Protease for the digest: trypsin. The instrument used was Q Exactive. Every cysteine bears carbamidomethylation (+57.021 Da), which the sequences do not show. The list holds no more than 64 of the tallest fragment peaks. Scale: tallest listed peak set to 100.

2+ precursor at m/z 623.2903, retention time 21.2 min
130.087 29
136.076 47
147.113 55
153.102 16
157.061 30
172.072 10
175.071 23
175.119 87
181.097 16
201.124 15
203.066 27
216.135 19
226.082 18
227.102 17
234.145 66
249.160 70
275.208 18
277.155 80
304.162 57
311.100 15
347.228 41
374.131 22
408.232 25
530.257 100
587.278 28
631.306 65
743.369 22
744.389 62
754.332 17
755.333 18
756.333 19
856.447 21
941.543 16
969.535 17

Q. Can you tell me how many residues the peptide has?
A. It contains 11 residues.

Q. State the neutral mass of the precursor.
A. A neutral mass of 1244.566 Da follows from (m/z − 1.00728) × 2.

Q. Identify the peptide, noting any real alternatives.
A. SDGNQLTPEER (high)

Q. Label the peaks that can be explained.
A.
* 175.12 = y1
* 304.16 = y2
* 530.26 = y4
* 631.31 = y5
* 744.39 = y6
* 203.07 = b2
* 374.13 = b4
* 175.07 = a2

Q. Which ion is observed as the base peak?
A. m/z 530.257 is due to y4, that is, the last 4 residues (PEER), charge 1+.

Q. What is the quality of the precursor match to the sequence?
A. The theoretical m/z is 623.2889, which gives an error of +2.2 ppm.

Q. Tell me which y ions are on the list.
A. y1, y2, y4, y5 and y6.